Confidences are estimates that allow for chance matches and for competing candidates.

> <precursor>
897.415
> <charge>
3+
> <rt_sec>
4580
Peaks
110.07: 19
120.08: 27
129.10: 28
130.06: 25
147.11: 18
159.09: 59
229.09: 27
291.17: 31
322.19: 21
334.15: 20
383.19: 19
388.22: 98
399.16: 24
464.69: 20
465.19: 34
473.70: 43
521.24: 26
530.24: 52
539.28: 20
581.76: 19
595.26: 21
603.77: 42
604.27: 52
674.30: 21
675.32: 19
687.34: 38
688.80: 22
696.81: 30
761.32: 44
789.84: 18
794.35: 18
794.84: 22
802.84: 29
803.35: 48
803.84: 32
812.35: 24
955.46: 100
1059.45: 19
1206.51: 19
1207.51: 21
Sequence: NNGGGHANHSLFWETIGPNGGGQPSGK
Confidence: 90%
Close rivals: none found
Calculated monoisotopic mass: 2689.2382 Da | Intensity explained: 73% | Measured neutral mass: 2689.223 Da | Residues the ladder does not order: G3-S10, T15-I16, G17-N19, G20-Q23, S25-G26
Fragment annotation: y1 (147.11); y3 (291.17); y4 (388.22); y8 (687.34); y11 (955.46); b2 (229.09); b10++ (473.70); b11 (1059.45); b11++ (530.24); b12++ (603.77); b13++ (696.81); b14++ (761.32); y1-H2O (129.10); b10-H2O++ (464.69); b10-NH3++ (465.19); b11-H2O++ (521.24); b12-NH3++ (595.26); b15-H2O++ (802.84); b15-NH3++ (803.35); internal FW (334.15); imm H (110.07); imm F (120.08); imm W (159.09); b12++ iso1 (604.27)

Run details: Proteolysis: trypsin. Note that the data were acquired on Q Exactive with HCD fragmentation.